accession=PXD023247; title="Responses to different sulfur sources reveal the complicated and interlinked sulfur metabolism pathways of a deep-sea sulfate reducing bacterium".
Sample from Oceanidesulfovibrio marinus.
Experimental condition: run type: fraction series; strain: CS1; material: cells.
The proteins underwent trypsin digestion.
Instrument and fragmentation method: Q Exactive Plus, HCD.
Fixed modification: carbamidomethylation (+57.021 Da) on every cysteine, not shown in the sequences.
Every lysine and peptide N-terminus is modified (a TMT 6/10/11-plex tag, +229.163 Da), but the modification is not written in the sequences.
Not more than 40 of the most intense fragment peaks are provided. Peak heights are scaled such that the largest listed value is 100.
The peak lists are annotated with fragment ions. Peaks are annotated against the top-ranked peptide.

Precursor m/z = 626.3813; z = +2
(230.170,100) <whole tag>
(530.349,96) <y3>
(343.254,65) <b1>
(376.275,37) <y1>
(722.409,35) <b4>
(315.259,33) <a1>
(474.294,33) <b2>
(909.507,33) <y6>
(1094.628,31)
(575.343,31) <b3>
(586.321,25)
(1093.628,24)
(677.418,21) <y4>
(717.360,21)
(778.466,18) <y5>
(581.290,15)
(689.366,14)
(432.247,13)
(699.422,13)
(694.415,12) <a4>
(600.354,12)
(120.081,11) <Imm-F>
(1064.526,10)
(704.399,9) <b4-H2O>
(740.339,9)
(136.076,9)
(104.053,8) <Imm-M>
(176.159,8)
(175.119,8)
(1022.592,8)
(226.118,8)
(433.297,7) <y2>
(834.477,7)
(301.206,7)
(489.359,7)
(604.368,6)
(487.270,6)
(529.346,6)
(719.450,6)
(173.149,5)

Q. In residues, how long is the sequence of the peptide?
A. It contains 7 residues.

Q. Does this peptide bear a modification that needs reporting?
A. None.

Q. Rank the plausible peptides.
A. IMTFPGK
ID confidence: confident, 99%
Alternative assignments: nothing close